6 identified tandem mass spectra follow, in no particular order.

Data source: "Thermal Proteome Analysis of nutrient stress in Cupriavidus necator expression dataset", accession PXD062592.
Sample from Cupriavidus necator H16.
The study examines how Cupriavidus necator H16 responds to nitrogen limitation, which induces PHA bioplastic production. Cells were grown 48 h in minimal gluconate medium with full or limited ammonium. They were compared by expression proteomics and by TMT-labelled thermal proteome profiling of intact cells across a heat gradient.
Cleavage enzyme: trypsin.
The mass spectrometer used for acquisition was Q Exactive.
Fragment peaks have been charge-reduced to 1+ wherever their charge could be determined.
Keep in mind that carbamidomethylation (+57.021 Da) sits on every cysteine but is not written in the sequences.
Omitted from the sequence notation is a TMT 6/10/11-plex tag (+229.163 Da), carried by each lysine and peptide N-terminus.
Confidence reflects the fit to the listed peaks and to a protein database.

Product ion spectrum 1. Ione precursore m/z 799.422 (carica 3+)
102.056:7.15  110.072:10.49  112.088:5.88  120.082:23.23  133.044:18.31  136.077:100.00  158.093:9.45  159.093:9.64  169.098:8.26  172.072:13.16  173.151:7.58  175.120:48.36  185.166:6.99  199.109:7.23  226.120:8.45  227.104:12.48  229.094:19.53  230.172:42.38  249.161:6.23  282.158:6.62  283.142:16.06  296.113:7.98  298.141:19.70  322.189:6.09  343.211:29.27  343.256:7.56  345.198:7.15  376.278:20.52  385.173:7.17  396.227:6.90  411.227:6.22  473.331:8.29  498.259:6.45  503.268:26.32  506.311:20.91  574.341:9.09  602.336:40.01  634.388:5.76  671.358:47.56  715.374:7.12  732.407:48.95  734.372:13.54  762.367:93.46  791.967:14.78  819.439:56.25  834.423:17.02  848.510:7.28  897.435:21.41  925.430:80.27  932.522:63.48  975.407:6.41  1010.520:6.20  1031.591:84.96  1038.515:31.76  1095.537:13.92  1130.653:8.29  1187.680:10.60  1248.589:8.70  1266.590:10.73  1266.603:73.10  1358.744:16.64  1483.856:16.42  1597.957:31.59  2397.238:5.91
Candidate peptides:
1. DGTVCYIGNGVVLSPEALFR (prob. 99%)
Molecular formula: C104[13C]4H171N26[15N]O32S
Calculated monoisotopic mass: 2395.2409 Da
Backbone bonds with an ion: 16 of 19
From protein: Adenylosuccinate synthetase (purA, A0A1K0JQT4)
Peaks accounted for: 102.056 = imm E, 112.088 = imm R-NH3, 120.082 = imm F, 133.044 = imm C(cam), 136.077 = imm Y, 158.093 = y1-NH3, 172.072 = internal GN, 175.120 = y1, 199.109 = internal PE-CO, 227.104 = internal PE, 229.094 = internal GNG, 230.172 = intact tag, 298.141 = internal PEA, 322.189 = y2, 345.198 = b1, 385.173 = internal SPEA, 411.227 = internal PEAL, 503.268 = b3, 506.311 = y4, 574.341 = a4, 602.336 = b4, 671.358 = y13-NH3++, 715.374 = y6-NH3, 732.407 = y6, 734.372 = a5, 762.367 = b5, 819.439 = y7, 897.435 = a6, 925.430 = b6, 932.522 = y8, 1010.520 = a7, 1031.591 = y9, 1038.515 = b7, 1095.537 = b8, 1130.653 = y10, 1187.680 = y11, 1248.589 = b10-H2O, 1266.603 = b10, 1358.744 = y13

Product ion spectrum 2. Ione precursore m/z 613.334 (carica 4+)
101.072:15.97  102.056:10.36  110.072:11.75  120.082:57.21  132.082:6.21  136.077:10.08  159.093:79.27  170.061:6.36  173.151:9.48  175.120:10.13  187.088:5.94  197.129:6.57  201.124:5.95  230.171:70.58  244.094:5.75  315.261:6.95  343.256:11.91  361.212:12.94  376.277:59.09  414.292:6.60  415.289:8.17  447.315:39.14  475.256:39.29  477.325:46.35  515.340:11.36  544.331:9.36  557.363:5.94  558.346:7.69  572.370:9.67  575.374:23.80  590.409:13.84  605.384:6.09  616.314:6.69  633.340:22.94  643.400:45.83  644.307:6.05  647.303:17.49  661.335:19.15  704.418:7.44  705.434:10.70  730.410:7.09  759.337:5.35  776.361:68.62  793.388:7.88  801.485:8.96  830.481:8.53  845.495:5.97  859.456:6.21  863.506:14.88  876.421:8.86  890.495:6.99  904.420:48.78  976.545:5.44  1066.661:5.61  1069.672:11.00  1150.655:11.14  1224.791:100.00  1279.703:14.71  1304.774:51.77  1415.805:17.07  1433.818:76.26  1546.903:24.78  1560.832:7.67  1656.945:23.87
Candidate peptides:
1. MNWDQIEGKWEQAK (prob. 99%)
Molecular formula: C102[13C]12H175N24[15N]3O30S
Calculated monoisotopic mass: 2449.3033 Da
Backbone bonds with an ion: 12 of 13
From protein: CsbD family protein (H16_B0585, Q0K3P2)
Peaks accounted for: 101.072 = imm Q, 102.056 = imm E, 159.093 = imm W, 230.171 = intact tag, 244.094 = internal DQ, 361.212 = b1, 376.277 = y1, 415.289 = internal GK, 447.315 = y2, 475.256 = b2, 544.331 = internal EGK, 557.363 = y3-H2O, 558.346 = y3-NH3, 575.374 = y3, 633.340 = a3, 644.307 = b3-NH3, 661.335 = b3, 704.418 = y4, 730.410 = internal EGKW, 759.337 = b4-NH3, 776.361 = b4, 876.421 = a5, 890.495 = y5, 904.420 = b5, 1304.774 = y7, 1415.805 = y8-H2O, 1433.818 = y8, 1546.903 = y9, 1560.832 = b9, 1656.945 = y10-H2O

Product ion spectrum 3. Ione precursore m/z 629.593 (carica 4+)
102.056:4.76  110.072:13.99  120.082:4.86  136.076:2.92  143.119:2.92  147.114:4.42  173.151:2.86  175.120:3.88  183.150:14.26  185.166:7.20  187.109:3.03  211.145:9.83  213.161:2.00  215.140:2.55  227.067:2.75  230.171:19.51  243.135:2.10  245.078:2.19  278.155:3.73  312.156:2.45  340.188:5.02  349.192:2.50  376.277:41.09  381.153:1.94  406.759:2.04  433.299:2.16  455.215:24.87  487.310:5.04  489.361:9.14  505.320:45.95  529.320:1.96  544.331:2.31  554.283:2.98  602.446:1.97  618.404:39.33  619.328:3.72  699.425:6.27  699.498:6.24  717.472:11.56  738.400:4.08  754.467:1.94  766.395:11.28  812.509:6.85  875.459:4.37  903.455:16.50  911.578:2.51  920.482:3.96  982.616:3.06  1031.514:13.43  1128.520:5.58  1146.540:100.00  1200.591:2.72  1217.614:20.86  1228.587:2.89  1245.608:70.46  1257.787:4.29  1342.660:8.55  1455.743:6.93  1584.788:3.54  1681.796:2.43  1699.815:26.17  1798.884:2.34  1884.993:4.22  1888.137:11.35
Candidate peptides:
1. TGSSGFHQDVPLEDVVIEK (prob. 99%)
Molecular formula: C106[13C]8H181N25[15N]2O36
Calculated monoisotopic mass: 2514.3372 Da
Backbone bonds with an ion: 14 of 18
From protein: Peptidyl-prolyl cis-trans isomerase (ppiB, Q0KCB2)
Peaks accounted for: 102.056 = imm E, 110.072 = imm H, 120.082 = imm F, 183.150 = internal PL-CO, 185.166 = internal VI-CO, 211.145 = internal PL, 213.161 = internal VI, 215.140 = internal LE-CO, 227.067 = internal ED-H2O, 230.171 = intact tag, 243.135 = internal LE, 245.078 = internal ED, 312.156 = internal DVP, 340.188 = internal PLE, 376.277 = y1, 381.153 = internal HQD, 455.215 = internal PLED, 487.310 = y2-H2O, 505.320 = y2, 554.283 = internal PLEDV, 618.404 = y3, 619.328 = b5, 717.472 = y4, 738.400 = a6, 766.395 = b6, 875.459 = a7, 903.455 = b7, 1031.514 = b8, 1128.520 = b9-H2O, 1146.540 = b9, 1217.614 = a10, 1228.587 = b10-NH3, 1245.608 = b10, 1342.660 = b11, 1455.743 = b12, 1584.788 = b13, 1681.796 = b14-H2O, 1699.815 = b14, 1798.884 = b15

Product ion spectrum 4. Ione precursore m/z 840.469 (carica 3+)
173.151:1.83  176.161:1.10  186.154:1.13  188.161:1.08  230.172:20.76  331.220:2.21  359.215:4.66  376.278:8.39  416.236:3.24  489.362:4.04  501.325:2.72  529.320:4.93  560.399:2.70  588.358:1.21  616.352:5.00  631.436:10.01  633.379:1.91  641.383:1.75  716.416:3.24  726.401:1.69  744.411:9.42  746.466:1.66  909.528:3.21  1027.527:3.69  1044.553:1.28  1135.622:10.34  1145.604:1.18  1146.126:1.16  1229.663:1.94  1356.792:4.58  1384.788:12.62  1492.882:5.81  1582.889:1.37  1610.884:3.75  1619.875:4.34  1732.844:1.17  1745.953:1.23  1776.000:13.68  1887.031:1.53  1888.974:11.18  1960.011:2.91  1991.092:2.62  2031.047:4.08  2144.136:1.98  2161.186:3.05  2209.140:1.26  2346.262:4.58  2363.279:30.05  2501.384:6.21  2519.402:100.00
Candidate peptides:
1. EGLSQPGEKPEYDAALK (prob. 99%)
Molecular formula: C104[13C]12H186N23[15N]3O35
Calculated monoisotopic mass: 2518.3888 Da
Backbone bonds with an ion: 13 of 16
From protein: Cell division coordinator CpoB (cpoB, Q0K7W7)
Peaks accounted for: 230.172 = intact tag, 331.220 = a1, 359.215 = b1, 376.278 = y1, 416.236 = b2, 489.362 = y2, 501.325 = a3, 529.320 = b3, 560.399 = y3, 588.358 = a4, 616.352 = b4, 631.436 = y4, 641.383 = internal PGEK, 716.416 = a5, 726.401 = b5-H2O, 744.411 = b5, 746.466 = y5, 909.528 = y6, 1027.527 = b8, 1135.622 = y8, 1356.792 = a9, 1384.788 = b9, 1492.882 = y9, 1582.889 = a11, 1610.884 = b11, 1776.000 = y12, 1887.031 = y13-NH3, 1888.974 = b13, 1960.011 = b14, 1991.092 = y14, 2031.047 = b15, 2144.136 = b16, 2161.186 = y16, 2519.402 = precursor

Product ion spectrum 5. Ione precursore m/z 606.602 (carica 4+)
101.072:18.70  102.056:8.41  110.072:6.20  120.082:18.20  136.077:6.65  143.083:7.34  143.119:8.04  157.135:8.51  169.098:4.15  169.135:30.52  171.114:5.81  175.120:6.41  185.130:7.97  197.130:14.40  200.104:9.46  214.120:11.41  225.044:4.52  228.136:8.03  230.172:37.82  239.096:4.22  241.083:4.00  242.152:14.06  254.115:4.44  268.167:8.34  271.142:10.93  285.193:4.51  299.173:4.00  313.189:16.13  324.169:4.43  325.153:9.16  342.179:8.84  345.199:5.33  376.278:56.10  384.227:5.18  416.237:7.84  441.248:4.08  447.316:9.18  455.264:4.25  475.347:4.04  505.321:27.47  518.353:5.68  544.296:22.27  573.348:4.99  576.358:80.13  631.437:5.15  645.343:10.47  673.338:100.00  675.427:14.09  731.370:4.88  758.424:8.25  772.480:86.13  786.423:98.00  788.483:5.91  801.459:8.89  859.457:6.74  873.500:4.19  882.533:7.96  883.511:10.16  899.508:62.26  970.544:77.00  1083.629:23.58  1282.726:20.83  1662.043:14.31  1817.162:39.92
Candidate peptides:
1. DAQELLAIQAAAVQPVAEK (prob. 99%)
Molecular formula: C102[13C]8H185N25[15N]2O33
Calculated monoisotopic mass: 2422.3837 Da
Backbone bonds with an ion: 14 of 18
From protein: Phasin (phaP1, Q0KBV4)
Peaks accounted for: 101.072 = imm Q, 102.056 = imm E, 143.083 = internal AA, 143.119 = internal AV-CO, 157.135 = internal LA-CO, 169.135 = internal PV-CO, 171.114 = internal AV, 185.130 = internal LA, 197.130 = internal PV, 200.104 = internal AQ, 214.120 = internal AAA, 228.136 = internal VQ, 230.172 = intact tag, 242.152 = internal IQ, 268.167 = internal PVA, 271.142 = internal QAA, 299.173 = internal AVQ, 313.189 = internal AIQ, 342.179 = internal QAAA, 345.199 = b1, 376.278 = y1, 384.227 = internal AIQA, 416.237 = b2, 505.321 = y2, 544.296 = b3, 576.358 = y3, 645.343 = a4, 673.338 = b4, 675.427 = y4, 758.424 = a5, 772.480 = y5, 786.423 = b5, 882.533 = y6-H2O, 883.511 = y6-NH3, 899.508 = b6, 970.544 = b7, 1083.629 = b8, 1282.726 = b10

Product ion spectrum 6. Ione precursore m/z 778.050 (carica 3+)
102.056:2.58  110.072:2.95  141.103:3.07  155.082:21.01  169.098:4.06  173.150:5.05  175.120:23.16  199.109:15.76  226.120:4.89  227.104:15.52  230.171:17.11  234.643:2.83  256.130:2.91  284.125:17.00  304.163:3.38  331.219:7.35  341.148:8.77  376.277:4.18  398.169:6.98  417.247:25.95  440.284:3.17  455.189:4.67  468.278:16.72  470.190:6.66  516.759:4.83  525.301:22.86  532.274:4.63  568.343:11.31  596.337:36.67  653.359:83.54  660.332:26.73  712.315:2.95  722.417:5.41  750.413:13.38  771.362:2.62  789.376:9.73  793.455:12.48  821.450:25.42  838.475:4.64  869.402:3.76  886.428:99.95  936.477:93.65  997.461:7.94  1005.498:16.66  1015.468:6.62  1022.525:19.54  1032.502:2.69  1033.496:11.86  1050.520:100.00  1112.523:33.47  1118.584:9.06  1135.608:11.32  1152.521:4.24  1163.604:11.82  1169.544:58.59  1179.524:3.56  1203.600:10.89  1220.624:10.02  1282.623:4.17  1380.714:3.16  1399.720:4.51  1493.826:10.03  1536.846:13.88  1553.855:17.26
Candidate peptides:
1. THGAGPADNIGPEPEGADLER (prob. 99%)
Molecular formula: C95[13C]4H155N28[15N]O36
Calculated monoisotopic mass: 2331.1294 Da
Backbone bonds with an ion: 19 of 20
From protein: Catalase-peroxidase (katG, Q0K815)
Peaks accounted for: 102.056 = imm E, 110.072 = imm H, 141.103 = internal PA-CO, 155.082 = internal GP, 169.098 = internal PA, 175.120 = y1, 199.109 = internal PE-CO, 226.120 = internal AGP, 227.104 = internal PE, 230.171 = intact tag, 234.643 = b2++, 284.125 = internal PAD, 304.163 = y2, 331.219 = b1, 341.148 = internal GPAD, 398.169 = internal PADN, 417.247 = y3, 440.284 = a2, 468.278 = b2, 470.190 = internal PEGAD, 516.759 = b9-H2O++, 525.301 = b3, 532.274 = y4, 568.343 = a4, 596.337 = b4, 653.359 = b5, 660.332 = y6, 722.417 = a6, 750.413 = b6, 771.362 = y7-H2O, 789.376 = y7, 793.455 = a7, 821.450 = b7, 869.402 = y8-NH3, 886.428 = y8, 936.477 = b8, 997.461 = y9-H2O, 1015.468 = y9, 1022.525 = a9, 1032.502 = b9-H2O, 1033.496 = b9-NH3, 1050.520 = b9, 1112.523 = y10, 1135.608 = a10, 1152.521 = y11-NH3, 1163.604 = b10, 1169.544 = y11, 1203.600 = b11-NH3, 1220.624 = b11, 1282.623 = y12